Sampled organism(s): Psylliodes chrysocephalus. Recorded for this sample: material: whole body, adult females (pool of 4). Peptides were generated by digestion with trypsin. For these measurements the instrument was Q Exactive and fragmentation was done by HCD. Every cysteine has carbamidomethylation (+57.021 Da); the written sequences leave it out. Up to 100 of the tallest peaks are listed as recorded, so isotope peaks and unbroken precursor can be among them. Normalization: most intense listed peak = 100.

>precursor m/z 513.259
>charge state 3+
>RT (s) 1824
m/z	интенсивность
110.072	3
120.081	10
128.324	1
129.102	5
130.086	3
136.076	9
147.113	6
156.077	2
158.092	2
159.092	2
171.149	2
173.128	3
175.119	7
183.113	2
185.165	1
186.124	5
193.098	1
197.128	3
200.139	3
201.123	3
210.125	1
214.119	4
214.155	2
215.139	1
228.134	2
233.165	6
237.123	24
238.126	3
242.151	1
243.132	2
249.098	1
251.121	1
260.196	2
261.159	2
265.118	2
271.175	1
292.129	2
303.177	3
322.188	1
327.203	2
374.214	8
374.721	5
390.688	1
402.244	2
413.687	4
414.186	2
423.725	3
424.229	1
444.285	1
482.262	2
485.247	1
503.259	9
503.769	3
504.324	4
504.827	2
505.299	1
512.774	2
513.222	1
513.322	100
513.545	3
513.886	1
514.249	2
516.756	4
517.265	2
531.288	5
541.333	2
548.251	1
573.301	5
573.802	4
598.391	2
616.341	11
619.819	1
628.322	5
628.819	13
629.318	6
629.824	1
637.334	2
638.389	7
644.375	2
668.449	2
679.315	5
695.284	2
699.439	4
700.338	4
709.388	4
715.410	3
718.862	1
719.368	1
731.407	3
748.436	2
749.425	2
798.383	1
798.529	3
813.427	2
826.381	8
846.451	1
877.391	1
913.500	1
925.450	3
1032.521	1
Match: TYQLGEHGFGTSLK (99%)
Cleavages seen: 9 of 13
From protein: Digestive cysteine proteinase 1 (PSYICH_LOCUS10579, A0A9P0D2I4)
Position in protein: 71-84
Organism: Psylliodes chrysocephalus
Precursor neutral mass: 1536.755 Da
Peak labels: 110.072 [imm H], 120.081 [imm F], 129.102 [y1-H2O], 130.086 [y1-NH3], 136.076 [imm Y], 147.113 [y1], 237.123 [a2], 238.126 [a2 iso1], 260.196 [y2], 265.118 [b2], 423.725 [y8++], 424.229 [y8++ iso1], 505.299 [y5], 516.756 [y10++], 573.301 [y11++], 573.802 [y11++ iso1], 628.322 [y12-H2O++], 628.819 [y12-NH3++], 629.318 [y12-NH3++ iso1], 629.824 [y12-NH3++ iso2], 637.334 [y12++], 709.388 [y7], 718.862 [y13++], 719.368 [y13++ iso1], 846.451 [y8], 1032.521 [y10]